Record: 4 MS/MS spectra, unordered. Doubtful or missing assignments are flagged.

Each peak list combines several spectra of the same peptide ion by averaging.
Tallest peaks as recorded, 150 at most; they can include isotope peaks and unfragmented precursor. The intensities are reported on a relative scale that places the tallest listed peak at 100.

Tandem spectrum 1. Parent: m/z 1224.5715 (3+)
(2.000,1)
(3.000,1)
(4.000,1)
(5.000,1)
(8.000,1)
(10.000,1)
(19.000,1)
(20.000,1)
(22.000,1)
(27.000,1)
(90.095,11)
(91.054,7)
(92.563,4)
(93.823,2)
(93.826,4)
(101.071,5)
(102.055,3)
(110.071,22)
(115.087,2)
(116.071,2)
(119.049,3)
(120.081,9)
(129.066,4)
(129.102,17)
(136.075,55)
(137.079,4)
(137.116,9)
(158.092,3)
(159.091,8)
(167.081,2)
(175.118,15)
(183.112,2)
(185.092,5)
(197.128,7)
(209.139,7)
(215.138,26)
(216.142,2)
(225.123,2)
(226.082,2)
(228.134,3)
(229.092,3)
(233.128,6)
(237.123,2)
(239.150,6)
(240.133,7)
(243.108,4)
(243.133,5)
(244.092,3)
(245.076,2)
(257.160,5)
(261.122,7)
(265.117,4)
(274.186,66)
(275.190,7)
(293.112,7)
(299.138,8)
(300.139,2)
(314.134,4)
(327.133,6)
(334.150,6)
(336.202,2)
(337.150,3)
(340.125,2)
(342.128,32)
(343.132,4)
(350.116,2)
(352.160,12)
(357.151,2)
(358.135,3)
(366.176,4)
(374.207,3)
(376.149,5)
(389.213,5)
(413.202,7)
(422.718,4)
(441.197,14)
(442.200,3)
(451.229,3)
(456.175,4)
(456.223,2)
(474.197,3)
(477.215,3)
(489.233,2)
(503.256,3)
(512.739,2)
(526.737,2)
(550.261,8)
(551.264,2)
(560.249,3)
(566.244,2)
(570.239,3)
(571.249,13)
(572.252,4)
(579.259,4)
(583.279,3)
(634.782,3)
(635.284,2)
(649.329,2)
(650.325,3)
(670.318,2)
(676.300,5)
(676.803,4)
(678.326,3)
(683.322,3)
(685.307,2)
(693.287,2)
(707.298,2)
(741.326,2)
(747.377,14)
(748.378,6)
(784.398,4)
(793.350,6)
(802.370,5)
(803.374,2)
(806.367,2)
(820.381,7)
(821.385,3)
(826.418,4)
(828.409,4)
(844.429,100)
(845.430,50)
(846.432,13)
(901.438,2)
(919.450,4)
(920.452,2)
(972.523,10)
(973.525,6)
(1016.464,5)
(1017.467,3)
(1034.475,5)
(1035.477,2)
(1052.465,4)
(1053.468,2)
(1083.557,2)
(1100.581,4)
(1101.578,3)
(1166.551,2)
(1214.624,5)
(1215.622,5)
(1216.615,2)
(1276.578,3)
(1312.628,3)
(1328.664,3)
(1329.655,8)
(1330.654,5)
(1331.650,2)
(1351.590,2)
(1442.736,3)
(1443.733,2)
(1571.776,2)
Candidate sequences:
* EIPDEVHVDPYLCTYYYEINN[+0.9840]QKPPFNDVR (50%)
* EIPDEVHVDPYLCTYYYEIN[+0.9840]NQKPPFNDVR (45%)
Fragment assignments (best match):
| m/z | ion |
|---|---|
| 175.12 | y1 +R |
| 274.19 | y2 +V |
| 389.21 | y3 +D |
| 503.26 | y4 +N |
| 650.33 | y5 +F |
| 747.38 | y6 +P |
| 844.43 | y7 +P |
| 422.72 | y7(2+) |
| 972.52 | y8 +K |
| 1100.58 | y9 +Q |
| 1329.66 | y11 +NN[+0.9840] |
| 1442.74 | y12 +I |
| 1571.78 | y13 +E |
| 243.13 | b2 +EI |
| 683.32 | b6 |
| 820.38 | b7 +H |
| 919.45 | b8 +V |
| 1034.48 | b9 +D |
| 806.37 | b14(2+) |
| 158.09 | y1-NH3 |
| 257.16 | y2-NH3 |
| 826.42 | y7-H2O |
| 1083.56 | y9-NH3 |
| 1312.63 | y11-NH3 |
| 225.12 | b2-H2O |
| 566.24 | b5-H2O |
| 802.37 | b7-H2O |
| 901.44 | b8-H2O |
| 1016.46 | b9-H2O |
| 1276.58 | b11-H2O |
| 102.06 | a1 |
| 215.14 | a2 |
| 228.13 | internal IN |
| 233.13 | internal PY-CO |
| 237.12 | internal TY-CO |
| 244.09 | internal N[+0.9840]Q |
| 245.08 | internal DE |
| 261.12 | internal PY |
| 265.12 | internal TY |
| 293.11 | internal YE |
| 299.14 | internal YY-CO |
| 327.13 | internal YY |
| 336.20 | internal VHV |
| 342.13 | internal PDE |
| 352.16 | internal HVD |
| 358.14 | internal NN[+0.9840]Q |
| 366.18 | internal EVH |
| 374.21 | internal PYL |
| 376.15 | internal DPY |
| 441.20 | internal PDEV |
| 451.23 | internal VHVD |
| 456.18 | internal YYE |
| 456.22 | internal PPFN |
| 474.20 | internal PFND |
| 477.22 | internal PYLC |
| 489.23 | internal DPYL |
| 571.25 | internal PPFND |
| 670.32 | internal PPFNDV |
| 741.33 | internal PYLCTY |
| 101.07 | immonium Q |
| 110.07 | immonium H |
| 120.08 | immonium F |
| 136.08 | immonium Y |
| 137.08 | immonium Y+i |
| 216.14 | a2+i |
| 275.19 | y2+i |
| 300.14 | internal YY-CO+i |
| 343.13 | internal PDE+i |
| 442.20 | internal PDEV+i |
| 572.25 | internal PPFND+i |
| 748.38 | y6+i |
| 803.37 | b7-H2O+i |
| 821.39 | b7+i |
| 845.43 | y7+i |
| 846.43 | y7+2i |
| 920.45 | b8+i |
| 973.53 | y8+i |
| 1017.47 | b9-H2O+i |
| 1035.48 | b9+i |
| 1101.58 | y9+i |
| 1330.65 | y11+i |
| 1331.65 | y11+2i |
| 1443.73 | y12+i |

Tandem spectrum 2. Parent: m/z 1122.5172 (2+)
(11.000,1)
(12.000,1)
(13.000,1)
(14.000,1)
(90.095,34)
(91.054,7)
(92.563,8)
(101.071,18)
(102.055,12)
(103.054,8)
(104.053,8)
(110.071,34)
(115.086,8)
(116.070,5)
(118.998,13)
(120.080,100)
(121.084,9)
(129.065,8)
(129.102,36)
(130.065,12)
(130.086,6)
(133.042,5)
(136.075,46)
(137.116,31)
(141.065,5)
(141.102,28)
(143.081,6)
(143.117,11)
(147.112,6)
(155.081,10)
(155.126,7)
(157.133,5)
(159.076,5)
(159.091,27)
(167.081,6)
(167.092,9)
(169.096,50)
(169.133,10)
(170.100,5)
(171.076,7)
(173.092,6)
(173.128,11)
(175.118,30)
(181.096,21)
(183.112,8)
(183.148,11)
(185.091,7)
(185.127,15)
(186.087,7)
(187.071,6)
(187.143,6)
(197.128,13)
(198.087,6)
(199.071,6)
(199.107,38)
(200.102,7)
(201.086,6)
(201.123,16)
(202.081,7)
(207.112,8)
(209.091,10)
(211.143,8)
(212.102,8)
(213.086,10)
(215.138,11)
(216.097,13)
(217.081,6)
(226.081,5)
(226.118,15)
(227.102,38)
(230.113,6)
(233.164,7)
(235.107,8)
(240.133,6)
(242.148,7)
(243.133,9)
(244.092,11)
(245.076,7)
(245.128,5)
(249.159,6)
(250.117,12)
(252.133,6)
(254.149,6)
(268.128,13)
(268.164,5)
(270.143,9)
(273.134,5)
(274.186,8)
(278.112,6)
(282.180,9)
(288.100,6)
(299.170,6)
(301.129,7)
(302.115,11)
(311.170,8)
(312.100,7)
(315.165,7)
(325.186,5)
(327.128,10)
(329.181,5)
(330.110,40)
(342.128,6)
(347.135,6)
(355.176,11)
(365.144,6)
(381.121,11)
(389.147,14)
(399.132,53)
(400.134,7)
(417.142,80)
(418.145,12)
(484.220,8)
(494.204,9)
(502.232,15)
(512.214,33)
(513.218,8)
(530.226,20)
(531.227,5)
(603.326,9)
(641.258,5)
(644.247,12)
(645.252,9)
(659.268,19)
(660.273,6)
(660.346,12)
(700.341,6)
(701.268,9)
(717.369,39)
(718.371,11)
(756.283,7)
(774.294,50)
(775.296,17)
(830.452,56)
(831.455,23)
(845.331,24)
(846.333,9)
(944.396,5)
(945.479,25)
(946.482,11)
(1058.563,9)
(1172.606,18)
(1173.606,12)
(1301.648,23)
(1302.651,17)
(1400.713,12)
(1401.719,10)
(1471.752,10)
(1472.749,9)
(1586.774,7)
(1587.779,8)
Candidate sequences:
* E[-18.0106]GC[+57.0215]SLEDAVENIDIGGPTMVR (99%)
Fragment assignments:
| m/z | ion |
|---|---|
| 175.12 | y1 +R |
| 274.19 | y2 +V |
| 603.33 | y5 +PTM |
| 660.35 | y6 +G |
| 717.37 | y7 +G |
| 830.45 | y8 +I |
| 945.48 | y9 +D |
| 1058.56 | y10 +I |
| 1172.61 | y11 +N |
| 1301.65 | y12 +E |
| 1400.71 | y13 +V |
| 1471.75 | y14 +A |
| 1586.77 | y15 +D |
| 700.34 | y7-NH3 |
| 141.07 | a2 |
| 102.06 | immonium E |
| 104.05 | immonium M |
| 133.04 | immonium C(cam) |
| 718.37 | y7+i |
| 831.46 | y8+i |
| 946.48 | y9+i |
| 1173.61 | y11+i |
| 1302.65 | y12+i |
| 1401.72 | y13+i |
| 1472.75 | y14+i |
| 1587.78 | y15+i |

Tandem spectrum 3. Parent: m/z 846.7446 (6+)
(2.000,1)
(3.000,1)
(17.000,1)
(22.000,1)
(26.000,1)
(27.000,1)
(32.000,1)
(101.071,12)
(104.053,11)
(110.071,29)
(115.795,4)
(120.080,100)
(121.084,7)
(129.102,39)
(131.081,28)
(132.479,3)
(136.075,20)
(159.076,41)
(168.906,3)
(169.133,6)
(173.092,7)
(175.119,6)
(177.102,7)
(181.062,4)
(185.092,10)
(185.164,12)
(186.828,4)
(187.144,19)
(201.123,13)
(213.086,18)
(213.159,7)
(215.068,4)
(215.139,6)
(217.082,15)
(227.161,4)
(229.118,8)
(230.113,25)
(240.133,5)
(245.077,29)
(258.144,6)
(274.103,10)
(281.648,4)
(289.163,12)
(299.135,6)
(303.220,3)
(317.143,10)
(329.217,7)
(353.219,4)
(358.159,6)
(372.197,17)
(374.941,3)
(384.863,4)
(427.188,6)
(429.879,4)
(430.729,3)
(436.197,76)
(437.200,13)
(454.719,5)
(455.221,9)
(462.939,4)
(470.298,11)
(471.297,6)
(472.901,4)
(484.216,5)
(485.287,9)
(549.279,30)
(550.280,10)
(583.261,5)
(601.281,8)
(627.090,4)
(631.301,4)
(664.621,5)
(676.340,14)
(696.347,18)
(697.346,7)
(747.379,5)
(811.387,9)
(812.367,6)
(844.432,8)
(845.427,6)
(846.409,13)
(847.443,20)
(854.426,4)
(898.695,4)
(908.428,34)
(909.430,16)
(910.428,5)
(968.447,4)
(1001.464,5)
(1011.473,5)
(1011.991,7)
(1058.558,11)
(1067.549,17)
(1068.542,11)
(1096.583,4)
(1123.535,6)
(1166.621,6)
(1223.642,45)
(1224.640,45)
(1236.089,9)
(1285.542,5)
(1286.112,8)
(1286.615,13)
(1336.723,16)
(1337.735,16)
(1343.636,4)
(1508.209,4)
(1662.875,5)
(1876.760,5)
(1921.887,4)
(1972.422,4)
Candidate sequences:
* ELKDLAC[+57.0215]LGFSADLVMQSFC[+57.0215]HTAAYPKPVDVNTHHTLPDFIM[+15.9949]NR (60%)
Fragment assignments:
| m/z | ion |
|---|---|
| 175.12 | y1 +R |
| 289.16 | y2 +N |
| 436.20 | y3 +M[+15.9949] |
| 549.28 | y4 +I |
| 696.35 | y5 +F |
| 811.39 | y6 +D |
| 908.43 | y7 +P |
| 454.72 | y7(2+) |
| 1011.47 | y17(2+) |
| 372.20 | y3-CH4SO |
| 485.29 | y4-CH4SO |
| 747.38 | y6-CH4SO |
| 844.43 | y7-CH4SO |
| 1058.56 | y9-CH4SO |
| 353.22 | b3-H2O |
| 215.14 | a2 |
| 274.10 | internal SAD |
| 470.30 | internal LKDL |
| 101.07 | immonium Q |
| 104.05 | immonium M |
| 110.07 | immonium H |
| 120.08 | immonium F |
| 136.08 | immonium Y |
| 121.08 | immonium F+i |
| 437.20 | y3+i |
| 471.30 | internal LKDL+i |
| 550.28 | y4+i |
| 697.35 | y5+i |
| 845.43 | y7-CH4SO+i |
| 909.43 | y7+i |
| 910.43 | y7+2i |
| 1011.99 | y17(2+)+i |

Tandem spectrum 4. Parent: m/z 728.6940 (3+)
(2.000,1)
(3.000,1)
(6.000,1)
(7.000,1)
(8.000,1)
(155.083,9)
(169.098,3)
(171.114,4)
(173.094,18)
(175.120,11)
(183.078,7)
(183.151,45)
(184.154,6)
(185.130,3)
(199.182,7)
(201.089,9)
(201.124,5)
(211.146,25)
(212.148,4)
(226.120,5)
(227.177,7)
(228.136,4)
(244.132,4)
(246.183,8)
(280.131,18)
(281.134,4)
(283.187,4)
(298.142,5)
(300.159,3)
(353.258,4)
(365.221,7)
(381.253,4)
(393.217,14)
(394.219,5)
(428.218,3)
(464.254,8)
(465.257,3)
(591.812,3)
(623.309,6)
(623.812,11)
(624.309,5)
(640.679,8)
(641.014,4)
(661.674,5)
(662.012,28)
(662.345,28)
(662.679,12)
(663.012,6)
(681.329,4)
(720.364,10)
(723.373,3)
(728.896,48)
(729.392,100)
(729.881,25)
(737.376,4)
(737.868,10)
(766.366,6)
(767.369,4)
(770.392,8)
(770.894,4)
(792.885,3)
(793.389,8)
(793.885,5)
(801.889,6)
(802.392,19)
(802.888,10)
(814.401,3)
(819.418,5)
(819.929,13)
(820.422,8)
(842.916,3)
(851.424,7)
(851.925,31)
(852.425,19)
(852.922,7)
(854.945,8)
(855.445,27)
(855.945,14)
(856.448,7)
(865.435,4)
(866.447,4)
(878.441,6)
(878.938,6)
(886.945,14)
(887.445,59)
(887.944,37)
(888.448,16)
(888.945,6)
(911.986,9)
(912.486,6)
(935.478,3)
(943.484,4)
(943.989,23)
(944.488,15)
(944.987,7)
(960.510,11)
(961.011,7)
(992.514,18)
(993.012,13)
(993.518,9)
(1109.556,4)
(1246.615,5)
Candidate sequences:
* EAPLAVELDHDKVM[+15.9949]N[+0.9840]MQVK (65%)
* EAPLAVELDHDKVMN[+0.9840]M[+15.9949]QVK (30%)
Fragment assignments (best match):
| m/z | ion |
|---|---|
| 246.18 | y2 +VK |
| 1109.56 | y9 |
| 1246.62 | y10 +H |
| 623.81 | y10(2+) |
| 681.33 | y11(2+) +D |
| 737.87 | y12(2+) +L |
| 802.39 | y13(2+) +E |
| 851.93 | y14(2+) +V |
| 887.45 | y15(2+) +A |
| 943.99 | y16(2+) +L |
| 992.51 | y17(2+) +P |
| 662.01 | y17(3+) |
| 201.09 | b2 +EA |
| 298.14 | b3 +P |
| 591.81 | y10-CH4SO(2+) |
| 770.39 | y13-CH4SO(2+) |
| 793.39 | y13-H2O(2+) |
| 819.93 | y14-CH4SO(2+) |
| 842.92 | y14-H2O(2+) |
| 855.45 | y15-CH4SO(2+) |
| 878.44 | y15-H2O(2+) |
| 911.99 | y16-CH4SO(2+) |
| 935.48 | y16-NH3(2+) |
| 960.51 | y17-CH4SO(2+) |
| 183.08 | b2-H2O |
| 280.13 | b3-H2O |
| 393.22 | b4-H2O |
| 464.25 | b5-H2O |
| 173.09 | a2 |
| 169.10 | internal AP |
| 171.11 | internal AV |
| 183.15 | internal PL-CO |
| 185.13 | internal LA |
| 211.15 | internal PL |
| 228.14 | internal QV |
| 244.13 | internal DK |
| 300.16 | internal AVE |
| 381.25 | internal PLAV |
| 184.15 | internal PL-CO+i |
| 212.15 | internal PL+i |
| 281.13 | b3-H2O+i |
| 394.22 | b4-H2O+i |
| 465.26 | b5-H2O+i |
| 624.31 | y10(2+)+i |
| 662.35 | y17(3+)+i |
| 662.68 | y17(3+)+2i |
| 663.01 | y17(3+)+3i |
| 770.89 | y13-CH4SO(2+)+i |
| 793.89 | y13-H2O(2+)+i |
| 802.89 | y13(2+)+i |
| 820.42 | y14-CH4SO(2+)+i |
| 852.43 | y14(2+)+i |
| 852.92 | y14(2+)+2i |
| 855.95 | y15-CH4SO(2+)+i |
| 856.45 | y15-CH4SO(2+)+2i |
| 878.94 | y15-H2O(2+)+i |
| 887.94 | y15(2+)+i |
| 888.45 | y15(2+)+2i |
| 888.95 | y15(2+)+3i |
| 912.49 | y16-CH4SO(2+)+i |
| 944.49 | y16(2+)+i |
| 944.99 | y16(2+)+2i |
| 961.01 | y17-CH4SO(2+)+i |
| 993.01 | y17(2+)+i |
| 993.52 | y17(2+)+2i |

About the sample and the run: The sample was prepared from Escherichia coli. Ions fragmented via HCD.